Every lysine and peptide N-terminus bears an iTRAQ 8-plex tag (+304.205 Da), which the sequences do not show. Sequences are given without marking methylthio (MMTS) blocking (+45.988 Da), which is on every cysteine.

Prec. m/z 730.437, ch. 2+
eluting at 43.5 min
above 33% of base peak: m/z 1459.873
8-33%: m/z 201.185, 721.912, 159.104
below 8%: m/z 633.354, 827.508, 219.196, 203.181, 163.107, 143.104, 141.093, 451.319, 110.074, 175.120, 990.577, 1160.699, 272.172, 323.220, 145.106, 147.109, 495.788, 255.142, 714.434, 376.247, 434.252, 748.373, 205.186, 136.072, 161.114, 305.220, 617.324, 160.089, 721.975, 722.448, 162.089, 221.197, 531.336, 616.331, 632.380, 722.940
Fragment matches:
- y1, 175.120
- y2-NH3, 255.142
- y2, 272.172
- b6^2+, 495.788
- b3-NH3, 616.331
- b3, 633.354
- y6, 714.434
- prec-NH3^2+, 721.912
- y7, 827.508
- b6, 990.577
- prec, 1459.873
Suggested sequence: RGDLPFVVPR
Certainty: 0.99
Matched intensity: 54% | Cleavages seen: 5 of 9 | Taxon: Homo sapiens | Order taken from the database: R1-D3, P5-F6

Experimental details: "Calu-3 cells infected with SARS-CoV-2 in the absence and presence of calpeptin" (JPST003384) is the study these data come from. Species of origin: Homo sapiens. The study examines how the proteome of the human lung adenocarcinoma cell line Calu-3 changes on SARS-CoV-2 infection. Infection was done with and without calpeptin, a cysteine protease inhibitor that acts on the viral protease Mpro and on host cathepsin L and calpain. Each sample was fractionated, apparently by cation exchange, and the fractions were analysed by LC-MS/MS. Experimental condition: strain: Calu-3; material: cells. Peptides were generated by digestion with trypsin. Mass spectrometer: TripleTOF 5600.